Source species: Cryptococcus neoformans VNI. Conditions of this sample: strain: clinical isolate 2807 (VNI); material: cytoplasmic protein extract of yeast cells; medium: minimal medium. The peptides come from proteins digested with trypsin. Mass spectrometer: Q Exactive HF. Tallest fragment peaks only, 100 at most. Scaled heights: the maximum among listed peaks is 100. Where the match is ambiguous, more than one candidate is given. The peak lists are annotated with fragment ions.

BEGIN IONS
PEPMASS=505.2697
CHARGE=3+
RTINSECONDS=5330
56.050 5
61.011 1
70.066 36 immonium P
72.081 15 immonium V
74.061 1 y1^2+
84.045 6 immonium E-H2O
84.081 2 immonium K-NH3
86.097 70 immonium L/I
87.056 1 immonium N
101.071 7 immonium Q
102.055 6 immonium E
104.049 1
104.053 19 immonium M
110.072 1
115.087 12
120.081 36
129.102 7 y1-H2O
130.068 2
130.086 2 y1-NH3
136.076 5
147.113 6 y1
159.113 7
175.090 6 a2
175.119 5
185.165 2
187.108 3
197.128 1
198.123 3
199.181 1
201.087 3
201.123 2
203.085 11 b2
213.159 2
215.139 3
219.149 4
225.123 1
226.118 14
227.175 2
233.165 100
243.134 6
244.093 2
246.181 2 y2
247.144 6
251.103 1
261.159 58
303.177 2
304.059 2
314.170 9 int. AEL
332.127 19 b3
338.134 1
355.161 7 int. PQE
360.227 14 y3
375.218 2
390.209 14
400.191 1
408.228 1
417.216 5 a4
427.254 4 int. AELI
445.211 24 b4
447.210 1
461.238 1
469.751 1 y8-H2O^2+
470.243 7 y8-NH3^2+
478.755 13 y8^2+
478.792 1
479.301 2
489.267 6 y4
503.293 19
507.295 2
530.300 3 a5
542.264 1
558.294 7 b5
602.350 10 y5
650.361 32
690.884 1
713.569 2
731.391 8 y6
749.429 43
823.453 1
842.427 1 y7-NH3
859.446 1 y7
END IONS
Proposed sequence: MAELIPQEIENVK
Confidence in the match: 99%
Elemental formula: C66H112N16O22S | Precursor mass error: +1.0 ppm | Share of listed intensity explained: 45% | Bond coverage: 11 of 12 | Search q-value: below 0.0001 | Protein: Citrate synthase (CNAG_00061, J9VHV5) | Organism: Cryptococcus neoformans